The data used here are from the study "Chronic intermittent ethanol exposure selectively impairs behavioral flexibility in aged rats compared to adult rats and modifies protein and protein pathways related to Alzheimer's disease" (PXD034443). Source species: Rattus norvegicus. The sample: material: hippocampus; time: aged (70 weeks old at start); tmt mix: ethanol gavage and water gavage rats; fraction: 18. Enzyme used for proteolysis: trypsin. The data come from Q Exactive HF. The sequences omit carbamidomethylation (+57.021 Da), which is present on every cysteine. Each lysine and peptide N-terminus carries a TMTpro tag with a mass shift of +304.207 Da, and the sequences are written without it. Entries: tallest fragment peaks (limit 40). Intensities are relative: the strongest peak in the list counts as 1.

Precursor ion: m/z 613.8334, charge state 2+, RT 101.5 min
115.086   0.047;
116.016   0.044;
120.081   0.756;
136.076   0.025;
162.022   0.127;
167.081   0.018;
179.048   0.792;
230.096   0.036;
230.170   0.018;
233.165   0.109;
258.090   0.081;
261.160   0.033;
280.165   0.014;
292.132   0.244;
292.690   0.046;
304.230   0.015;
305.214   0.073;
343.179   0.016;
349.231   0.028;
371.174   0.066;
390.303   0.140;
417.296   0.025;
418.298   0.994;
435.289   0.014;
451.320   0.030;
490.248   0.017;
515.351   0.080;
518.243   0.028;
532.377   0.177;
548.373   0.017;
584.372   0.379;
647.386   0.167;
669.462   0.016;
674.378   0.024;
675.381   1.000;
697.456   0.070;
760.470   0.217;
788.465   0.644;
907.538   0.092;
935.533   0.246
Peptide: LPCIFIC
Certainty: 0.98
Not ruled out: none
Mods: only the fixed ones | Elemental formula: C50[13C]7H92N10[15N]2O13S2 | Calculated mass: 1225.6524 Da | Precursor neutral mass: 1225.652 Da | Peptide ends: one end was not made by the enzyme | Order taken from the database: none
Assigned peaks:
y1: 179.048
y2: 292.132
b1: 418.298
b2: 515.351
b3: 675.381
b4: 788.465
b5: 935.533
a1: 390.303
a3: 647.386
a4: 760.470
a5: 907.538
PC-CO internal: 230.096
IF-CO internal: 233.165
PC internal: 258.090
IF internal: 261.160
PCI internal: 371.174
PCIF internal: 518.243
immonium F: 120.081
cleaved tag: 305.214